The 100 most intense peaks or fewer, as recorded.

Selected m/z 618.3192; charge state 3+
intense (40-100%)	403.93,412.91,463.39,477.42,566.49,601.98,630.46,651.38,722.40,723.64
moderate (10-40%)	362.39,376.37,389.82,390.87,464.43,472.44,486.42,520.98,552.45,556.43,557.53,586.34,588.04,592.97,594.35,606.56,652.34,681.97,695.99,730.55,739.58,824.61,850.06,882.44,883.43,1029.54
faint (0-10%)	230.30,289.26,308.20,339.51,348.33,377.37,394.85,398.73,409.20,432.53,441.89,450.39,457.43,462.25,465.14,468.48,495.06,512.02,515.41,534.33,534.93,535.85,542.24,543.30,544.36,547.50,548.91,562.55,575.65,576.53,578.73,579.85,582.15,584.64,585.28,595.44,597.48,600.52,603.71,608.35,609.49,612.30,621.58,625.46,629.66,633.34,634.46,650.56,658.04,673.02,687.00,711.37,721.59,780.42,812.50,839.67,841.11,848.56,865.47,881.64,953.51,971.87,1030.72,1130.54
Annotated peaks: 376.37 -> y1, 463.39 -> y2, 594.35 -> y3, 651.38 -> y4, 722.40 -> y5, 882.44 -> y6, 441.89 -> y6 2+, 1029.54 -> y7, 515.41 -> y7 2+, 1130.54 -> y8, 457.43 -> b2, 586.34 -> b3, 362.39 -> b4 2+, 412.91 -> b5 2+, 486.42 -> b6 2+, 566.49 -> b7 2+, 601.98 -> b8 2+, 630.46 -> b9 2+, 695.99 -> b10 2+, 739.58 -> b11 2+, 633.34 -> y4-H2O, 953.51 -> b6-H2O, 477.42 -> b6-H2O 2+, 592.97 -> b8-H2O 2+, 687.00 -> b10-H2O 2+, 730.55 -> b11-H2O 2+, 377.37 -> y1 iso1, 464.43 -> y2 iso1, 595.44 -> y3 iso1, 652.34 -> y4 iso1, 883.43 -> y6 iso1, 1030.72 -> y7 iso1
Match: (+229.16)-LNEHTFC(+57.02)AGMSK(+229.16), 99%
Modifications: a TMT 6/10/11-plex tag on the N-terminus, carbamidomethylation on C7 and a TMT 6/10/11-plex tag on K12
Molecular formula: C74[13C]8H131N19[15N]2O23S2
Theoretical neutral mass: 1851.9377 Da
Precursor mass error: -1.1 ppm
Share of listed intensity explained: 62%
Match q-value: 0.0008
Protein: Haptoglobin (HP, P00738)
Protein positions: 334-345
Organism: Homo sapiens
Observed mass: 1851.936 Da
Peptide ends: one end was not made by the enzyme

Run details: Sampled organism(s): Homo sapiens. Conditions of this sample: material: bronchoalveolar lavage fluid supernatant; mixed groups: active TB pretreatment and end of treatment in one TMT set; extract: albumin and IgG depleted, C18 StageTip fractionated peptides; fraction: fraction 6. Proteolysis: trypsin. Acquired on Orbitrap Fusion Lumos with CID. Fragment tolerance: 0.5 m/z.